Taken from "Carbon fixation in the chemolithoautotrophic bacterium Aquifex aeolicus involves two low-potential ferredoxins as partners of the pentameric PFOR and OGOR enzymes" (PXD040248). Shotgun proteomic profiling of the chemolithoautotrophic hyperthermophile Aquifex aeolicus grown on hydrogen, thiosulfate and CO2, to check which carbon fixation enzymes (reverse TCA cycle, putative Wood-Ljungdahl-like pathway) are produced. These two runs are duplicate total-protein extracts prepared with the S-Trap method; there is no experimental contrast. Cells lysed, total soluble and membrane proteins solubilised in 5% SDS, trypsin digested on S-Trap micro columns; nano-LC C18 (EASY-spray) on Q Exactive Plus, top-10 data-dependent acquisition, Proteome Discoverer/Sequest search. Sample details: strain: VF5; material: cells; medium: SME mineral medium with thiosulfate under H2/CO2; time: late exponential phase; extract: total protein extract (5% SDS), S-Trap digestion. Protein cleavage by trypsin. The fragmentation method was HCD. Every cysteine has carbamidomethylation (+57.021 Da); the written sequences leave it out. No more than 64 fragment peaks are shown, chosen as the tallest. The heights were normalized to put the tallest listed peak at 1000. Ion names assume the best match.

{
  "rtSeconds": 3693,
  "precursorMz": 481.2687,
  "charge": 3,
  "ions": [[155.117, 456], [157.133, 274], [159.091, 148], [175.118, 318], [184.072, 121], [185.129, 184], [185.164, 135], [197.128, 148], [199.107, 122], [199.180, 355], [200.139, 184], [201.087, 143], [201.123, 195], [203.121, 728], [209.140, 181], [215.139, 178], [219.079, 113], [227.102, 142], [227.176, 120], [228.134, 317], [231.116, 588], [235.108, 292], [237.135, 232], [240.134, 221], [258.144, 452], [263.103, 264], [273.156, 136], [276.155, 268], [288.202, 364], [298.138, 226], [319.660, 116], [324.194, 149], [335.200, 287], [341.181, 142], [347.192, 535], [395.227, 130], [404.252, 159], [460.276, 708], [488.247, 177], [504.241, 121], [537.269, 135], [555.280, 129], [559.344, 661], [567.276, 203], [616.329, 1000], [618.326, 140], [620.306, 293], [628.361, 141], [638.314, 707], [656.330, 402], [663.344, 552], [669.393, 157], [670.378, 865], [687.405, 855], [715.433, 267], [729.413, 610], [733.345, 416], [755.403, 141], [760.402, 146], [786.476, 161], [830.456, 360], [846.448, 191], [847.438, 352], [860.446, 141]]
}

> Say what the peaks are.
276.155 -> y2 | 347.192 -> y3 | 460.276 -> y4 | 559.344 -> y5 | 687.405 -> y6 | 786.476 -> y7 | 258.144 -> b2 | 656.330 -> b6 | 755.403 -> b7 | 669.393 -> y6-18 | 670.378 -> y6-17 | 335.200 -> y6-18^2 | 240.134 -> b2-18 | 341.181 -> b3-18 | 567.276 -> b5-18 | 638.314 -> b6-18 | 319.660 -> b6-18^2 | 298.138 -> PEA internal

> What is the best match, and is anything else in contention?
EKTPEAVQVLAEK 0.99